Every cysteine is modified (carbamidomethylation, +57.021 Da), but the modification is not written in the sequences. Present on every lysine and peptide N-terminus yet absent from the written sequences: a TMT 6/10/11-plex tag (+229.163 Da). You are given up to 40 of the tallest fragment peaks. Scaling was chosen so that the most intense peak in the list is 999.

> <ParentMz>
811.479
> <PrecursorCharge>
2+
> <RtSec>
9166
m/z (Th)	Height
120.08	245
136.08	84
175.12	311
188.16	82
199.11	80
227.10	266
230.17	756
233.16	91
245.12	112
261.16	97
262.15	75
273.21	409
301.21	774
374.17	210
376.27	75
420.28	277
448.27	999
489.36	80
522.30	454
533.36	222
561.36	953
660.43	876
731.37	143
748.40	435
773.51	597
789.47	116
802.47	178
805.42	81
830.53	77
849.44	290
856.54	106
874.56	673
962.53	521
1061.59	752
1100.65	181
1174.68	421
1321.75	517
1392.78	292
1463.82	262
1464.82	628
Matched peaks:
ion	m/z
y1	175.12
y2	262.15
y4	522.30
y6	748.40
y7	849.44
y8	962.53
y9	1061.59
y10	1174.68
y11	1321.75
b1	301.21
b2	448.27
b3	561.36
b4	660.43
b5	773.51
b6	874.56
b8	1100.65
y2-NH3	245.12
y6-NH3	731.37
b6-H2O	856.54
a1	273.21
a2	420.28
a3	533.36
prec-H2O(2+)	802.47
internal-TP	199.11
internal-PE	227.10
internal-FI-CO	233.16
internal-FI	261.16
internal-PEF	374.17
imm F	120.08
tag ion	230.17
Interpretation: AFIVLTPEFLSR
Confidence: near certain
Modifications: only the fixed ones | Formula: C75[13C]4H125N16[15N]O19 | Calculated monoisotopic mass: 1620.9442 Da | Matched intensity: 87% | Bond coverage: 9 of 11 | Protein: medium-chain acyl-CoA ligase (ACSM1, A0ABI7Z394) | Residues: 513-524 | Taxon: Felis catus | Precursor neutral mass: 1620.943 Da

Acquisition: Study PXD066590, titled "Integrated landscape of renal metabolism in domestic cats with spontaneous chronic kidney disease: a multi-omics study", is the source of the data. Species: Felis catus. Conditions of this sample: material: kidney cortex. Protease for the digest: trypsin. Acquisition was done on Orbitrap Fusion Lumos.